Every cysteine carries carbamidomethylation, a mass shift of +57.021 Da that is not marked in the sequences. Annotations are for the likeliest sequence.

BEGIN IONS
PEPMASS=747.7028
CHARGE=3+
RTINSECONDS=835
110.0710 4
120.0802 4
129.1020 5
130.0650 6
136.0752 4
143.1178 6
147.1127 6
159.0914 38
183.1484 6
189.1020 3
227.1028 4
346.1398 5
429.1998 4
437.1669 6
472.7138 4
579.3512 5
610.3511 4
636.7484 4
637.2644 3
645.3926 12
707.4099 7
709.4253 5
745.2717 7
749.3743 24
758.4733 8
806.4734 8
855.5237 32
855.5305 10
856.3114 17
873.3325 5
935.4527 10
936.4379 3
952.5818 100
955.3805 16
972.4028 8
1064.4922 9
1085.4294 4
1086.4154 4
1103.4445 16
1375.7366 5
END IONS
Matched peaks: 147.1127 y1, 645.3926 y6, 758.4733 y7, 855.5305 y8, 952.5818 y9, 745.2717 b6, 873.3325 b7, 437.1669 b7²⁺, 972.4028 b8, 1103.4445 b9, 129.1020 y1-H2O, 856.3114 b7-NH3, 955.3805 b8-NH3, 1085.4294 b9-H2O, 1086.4154 b9-NH3, 636.7484 b10-NH3²⁺, 579.3512 internal-PPLSAL, 610.3511 internal-PLSALQ, 110.0710 immonium H, 120.0802 immonium F, 159.0914 immonium W
Candidates, best first:
  QDFCHGQVMWPPLSALQVK (0.99)
PTMs: only the fixed ones
Chemical formula: C101H153N27O27S2
Monoisotopic mass: 2240.0871 Da
Precursor mass error: -0.2 ppm
Matched intensity: 66%
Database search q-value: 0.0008
Order taken from the database: Q1-G6, S14-V18

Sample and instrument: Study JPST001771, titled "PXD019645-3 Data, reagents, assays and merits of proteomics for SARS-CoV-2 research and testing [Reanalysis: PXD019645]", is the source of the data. The sample: material: cells. For digestion, trypsin was used. Instrument: Orbitrap Fusion Lumos.